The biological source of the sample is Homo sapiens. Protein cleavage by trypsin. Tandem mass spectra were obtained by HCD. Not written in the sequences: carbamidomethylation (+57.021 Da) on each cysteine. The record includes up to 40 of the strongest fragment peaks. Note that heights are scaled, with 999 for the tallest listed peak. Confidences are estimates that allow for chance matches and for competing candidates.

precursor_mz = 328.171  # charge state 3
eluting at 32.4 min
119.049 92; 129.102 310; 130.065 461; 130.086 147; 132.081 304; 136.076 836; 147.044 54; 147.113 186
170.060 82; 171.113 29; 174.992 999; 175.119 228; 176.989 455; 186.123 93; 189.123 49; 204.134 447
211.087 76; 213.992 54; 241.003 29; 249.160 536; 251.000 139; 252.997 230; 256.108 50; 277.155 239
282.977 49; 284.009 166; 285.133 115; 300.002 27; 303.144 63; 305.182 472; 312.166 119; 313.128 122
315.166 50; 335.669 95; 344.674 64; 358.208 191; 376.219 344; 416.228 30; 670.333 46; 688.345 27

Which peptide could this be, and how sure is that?
YLGSWATGK, probability 99%

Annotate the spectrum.
147.113  y(1)
204.134  y(2)
305.182  y(3)
376.219  y(4)
277.155  b(2)
129.102  y(1)-H2O
130.086  y(1)-NH3
186.123  y(2)-H2O
358.208  y(4)-H2O
688.345  y(7)-H2O
344.674  y(7)-H2O^2+
249.160  a(2)
171.113  internal LG
136.076  immonium Y

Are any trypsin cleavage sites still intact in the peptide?
Zero.